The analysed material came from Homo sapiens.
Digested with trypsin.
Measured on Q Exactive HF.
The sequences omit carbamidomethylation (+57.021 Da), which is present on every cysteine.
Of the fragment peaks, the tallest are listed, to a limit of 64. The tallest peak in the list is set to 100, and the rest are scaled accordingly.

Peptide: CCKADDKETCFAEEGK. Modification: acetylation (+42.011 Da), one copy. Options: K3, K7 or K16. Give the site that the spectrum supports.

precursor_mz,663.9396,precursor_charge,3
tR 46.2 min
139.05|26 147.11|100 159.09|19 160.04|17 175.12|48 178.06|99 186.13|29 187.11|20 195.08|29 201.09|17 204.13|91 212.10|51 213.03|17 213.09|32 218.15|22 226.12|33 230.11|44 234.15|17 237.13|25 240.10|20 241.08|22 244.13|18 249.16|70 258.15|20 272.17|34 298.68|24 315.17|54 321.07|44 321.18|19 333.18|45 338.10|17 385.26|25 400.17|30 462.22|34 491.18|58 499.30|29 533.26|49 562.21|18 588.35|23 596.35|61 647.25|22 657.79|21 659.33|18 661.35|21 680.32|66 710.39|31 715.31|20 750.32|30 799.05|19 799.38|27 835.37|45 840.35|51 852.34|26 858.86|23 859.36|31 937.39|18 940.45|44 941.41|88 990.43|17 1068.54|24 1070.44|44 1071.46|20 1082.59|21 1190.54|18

The fragment evidence, b3 at 491.18, b4 at 562.21 and y13(2+) at 750.32, agrees with K3 but not with K7. The fragment evidence, y1 at 147.11, y2 at 204.13 and y8 at 941.41, agrees with K3 but not with K16. The modified residue is K3: CCK(ac)ADDKETCFAEEGK.

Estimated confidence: 0.90
Ions assigned:
ion	m/z
y1	147.11
y2-H2O	186.13
y2-NH3	187.11
y2	204.13
y3-H2O	315.17
b2	321.07
y3	333.18
y4	462.22
b3	491.18
y5	533.26
b4	562.21
y6	680.32
y13(2+)	750.32
y14(2+)	835.37
y7	840.35
y8	941.41
y9	1070.44